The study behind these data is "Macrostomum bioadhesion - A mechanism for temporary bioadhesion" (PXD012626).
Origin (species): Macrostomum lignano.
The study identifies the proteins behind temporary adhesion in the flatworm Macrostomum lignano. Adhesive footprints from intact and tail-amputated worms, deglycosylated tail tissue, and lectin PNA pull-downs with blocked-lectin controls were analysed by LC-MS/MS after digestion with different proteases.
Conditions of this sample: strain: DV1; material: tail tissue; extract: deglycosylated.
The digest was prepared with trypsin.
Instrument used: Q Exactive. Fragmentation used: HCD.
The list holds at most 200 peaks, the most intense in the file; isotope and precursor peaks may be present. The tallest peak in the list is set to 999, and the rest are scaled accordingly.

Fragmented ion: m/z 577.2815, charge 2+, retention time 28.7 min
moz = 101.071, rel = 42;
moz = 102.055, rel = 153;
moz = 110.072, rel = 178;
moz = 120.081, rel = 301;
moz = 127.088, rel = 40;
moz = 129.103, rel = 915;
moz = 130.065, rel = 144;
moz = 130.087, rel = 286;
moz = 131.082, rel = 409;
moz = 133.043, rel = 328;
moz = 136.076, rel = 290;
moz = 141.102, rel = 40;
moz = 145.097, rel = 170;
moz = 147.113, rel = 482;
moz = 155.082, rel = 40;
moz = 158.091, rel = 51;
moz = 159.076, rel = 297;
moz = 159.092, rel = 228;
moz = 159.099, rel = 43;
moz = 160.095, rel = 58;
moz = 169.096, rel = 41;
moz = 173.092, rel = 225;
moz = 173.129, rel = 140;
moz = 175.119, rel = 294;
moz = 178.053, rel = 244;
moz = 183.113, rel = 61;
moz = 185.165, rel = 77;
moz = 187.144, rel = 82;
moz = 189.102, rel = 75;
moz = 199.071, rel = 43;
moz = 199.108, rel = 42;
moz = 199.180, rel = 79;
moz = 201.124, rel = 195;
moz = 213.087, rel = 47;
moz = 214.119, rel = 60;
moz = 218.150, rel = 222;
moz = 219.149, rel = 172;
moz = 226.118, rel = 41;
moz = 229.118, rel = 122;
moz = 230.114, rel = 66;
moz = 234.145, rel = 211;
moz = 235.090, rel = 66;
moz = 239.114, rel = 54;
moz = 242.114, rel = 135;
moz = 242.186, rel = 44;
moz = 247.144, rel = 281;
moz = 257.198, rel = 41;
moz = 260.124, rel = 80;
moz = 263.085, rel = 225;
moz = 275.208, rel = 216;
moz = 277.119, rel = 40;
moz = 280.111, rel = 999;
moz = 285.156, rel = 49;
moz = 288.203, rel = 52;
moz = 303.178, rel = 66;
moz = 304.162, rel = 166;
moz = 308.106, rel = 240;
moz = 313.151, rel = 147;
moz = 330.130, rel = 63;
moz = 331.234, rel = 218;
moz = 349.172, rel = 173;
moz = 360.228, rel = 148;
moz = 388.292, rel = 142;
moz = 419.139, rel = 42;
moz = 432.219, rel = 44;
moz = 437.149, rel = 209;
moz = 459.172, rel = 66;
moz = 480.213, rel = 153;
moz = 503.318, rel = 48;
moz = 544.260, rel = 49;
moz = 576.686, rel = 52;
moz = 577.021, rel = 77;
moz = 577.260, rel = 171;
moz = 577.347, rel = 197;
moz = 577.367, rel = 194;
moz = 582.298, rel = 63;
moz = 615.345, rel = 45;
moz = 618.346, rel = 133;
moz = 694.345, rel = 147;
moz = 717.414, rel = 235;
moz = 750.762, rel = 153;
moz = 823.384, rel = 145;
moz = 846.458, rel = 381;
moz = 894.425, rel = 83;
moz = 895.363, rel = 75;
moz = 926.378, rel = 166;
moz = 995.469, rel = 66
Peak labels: imm. E at 102.055 | imm. F at 120.081 | y(1)-H2O+ at 129.103 | y(1)-NH3+ at 130.087 | a(1)+ at 133.043 | y(1)+ at 147.113 | y(2)-H2O+ at 257.198 | y(2)+ at 275.208 | a(2)+ at 280.111 | b(2)+ at 308.106 | VDD internal at 330.130 | y(3)+ at 388.292 | b(3)-H2O+ at 419.139 | b(3)+ at 437.149 | EVDD internal at 459.172 | y(4)+ at 503.318 | y(5)+ at 618.346 | y(6)+ at 717.414 | y(7)+ at 846.458
Candidate: C(cam)FEVDDIKK
Match confidence: confident
Theoretical neutral mass: 1152.5485 Da
Intensity explained: 39%
Backbone bonds with an ion: 7 of 8
Measured neutral mass: 1152.548 Da
Residues whose order the peaks leave open: C1-F2